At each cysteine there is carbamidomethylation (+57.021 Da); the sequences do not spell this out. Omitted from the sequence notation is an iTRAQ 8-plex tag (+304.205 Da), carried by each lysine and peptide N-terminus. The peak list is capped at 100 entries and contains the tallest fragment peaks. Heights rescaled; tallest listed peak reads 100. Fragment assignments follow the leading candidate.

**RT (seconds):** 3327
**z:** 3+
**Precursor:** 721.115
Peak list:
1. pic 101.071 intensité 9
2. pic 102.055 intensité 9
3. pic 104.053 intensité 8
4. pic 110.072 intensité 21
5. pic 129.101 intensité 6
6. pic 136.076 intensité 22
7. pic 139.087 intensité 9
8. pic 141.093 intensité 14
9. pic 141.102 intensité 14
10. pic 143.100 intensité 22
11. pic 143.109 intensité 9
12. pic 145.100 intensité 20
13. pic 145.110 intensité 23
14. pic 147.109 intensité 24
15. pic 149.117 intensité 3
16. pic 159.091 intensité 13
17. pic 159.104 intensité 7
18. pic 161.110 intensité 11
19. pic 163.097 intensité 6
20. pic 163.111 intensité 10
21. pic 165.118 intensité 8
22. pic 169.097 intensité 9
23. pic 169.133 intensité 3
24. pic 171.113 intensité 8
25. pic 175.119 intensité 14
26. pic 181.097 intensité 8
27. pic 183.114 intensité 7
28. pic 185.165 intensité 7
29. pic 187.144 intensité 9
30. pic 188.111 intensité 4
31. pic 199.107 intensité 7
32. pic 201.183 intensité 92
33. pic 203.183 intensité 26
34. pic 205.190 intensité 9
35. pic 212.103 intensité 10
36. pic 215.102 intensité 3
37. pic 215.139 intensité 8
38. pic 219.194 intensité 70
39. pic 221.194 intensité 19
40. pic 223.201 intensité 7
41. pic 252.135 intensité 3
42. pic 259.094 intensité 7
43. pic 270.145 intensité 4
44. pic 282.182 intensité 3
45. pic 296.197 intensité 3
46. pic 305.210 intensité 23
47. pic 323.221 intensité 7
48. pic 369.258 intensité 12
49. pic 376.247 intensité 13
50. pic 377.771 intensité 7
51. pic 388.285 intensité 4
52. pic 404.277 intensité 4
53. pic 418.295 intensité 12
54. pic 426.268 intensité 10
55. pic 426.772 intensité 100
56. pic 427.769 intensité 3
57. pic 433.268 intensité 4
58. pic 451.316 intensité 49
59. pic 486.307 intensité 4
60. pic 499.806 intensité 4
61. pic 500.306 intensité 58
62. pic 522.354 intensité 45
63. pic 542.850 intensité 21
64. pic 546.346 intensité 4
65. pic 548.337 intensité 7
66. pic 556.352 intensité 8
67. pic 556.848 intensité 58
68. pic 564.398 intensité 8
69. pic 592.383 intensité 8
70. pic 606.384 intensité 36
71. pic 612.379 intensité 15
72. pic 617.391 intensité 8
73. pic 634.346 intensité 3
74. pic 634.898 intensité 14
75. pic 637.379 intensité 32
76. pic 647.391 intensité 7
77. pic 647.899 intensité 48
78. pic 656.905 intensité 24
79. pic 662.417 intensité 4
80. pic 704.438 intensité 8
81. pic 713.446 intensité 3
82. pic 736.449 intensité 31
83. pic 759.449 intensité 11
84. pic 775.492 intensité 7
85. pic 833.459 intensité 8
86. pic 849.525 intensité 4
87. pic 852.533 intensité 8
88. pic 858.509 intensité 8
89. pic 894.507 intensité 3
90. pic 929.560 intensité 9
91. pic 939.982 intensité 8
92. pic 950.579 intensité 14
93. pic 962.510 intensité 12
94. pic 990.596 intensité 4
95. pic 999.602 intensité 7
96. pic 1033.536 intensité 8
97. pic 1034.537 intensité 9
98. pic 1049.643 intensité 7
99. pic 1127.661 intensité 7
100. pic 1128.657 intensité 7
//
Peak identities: 451.32 y1+ +K, 522.35 y2+ +A, 637.38 y3+ +D, 736.45 y4+ +V, 849.53 y5+ +I, 950.58 y6+ +T, 1049.64 y7+ +V, 369.26 b1++ +K, 852.53 b2+ +D, 426.77 b2++, 999.60 b3+ +F, 500.31 b3++, 556.85 b4++ +L, 606.38 b5++ +V, 656.91 b6++ +T, 713.45 b7++ +I, 548.34 b4-NH3++, 647.90 b6-H2O++, 704.44 b7-H2O++, 305.21 cleaved tag
Putative peptide: KDFLVTIVDAK (0.99)
Modifications: only the fixed ones
Elemental formula: C79[13C]21H169N22[15N]3O26
Matched intensity: 39%
Precursor neutral mass: 2160.323 Da

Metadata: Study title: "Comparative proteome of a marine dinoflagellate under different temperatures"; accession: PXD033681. Source species: Prorocentrum donghaiense. Recorded for this sample: material: cells; medium: K medium in filtered seawater (30 psu); itraq mix: 19, 22, 25 and 28 °C, two biological replicates each. The protease here was trypsin. Precursors were fragmented using HCD; instrument: Q Exactive.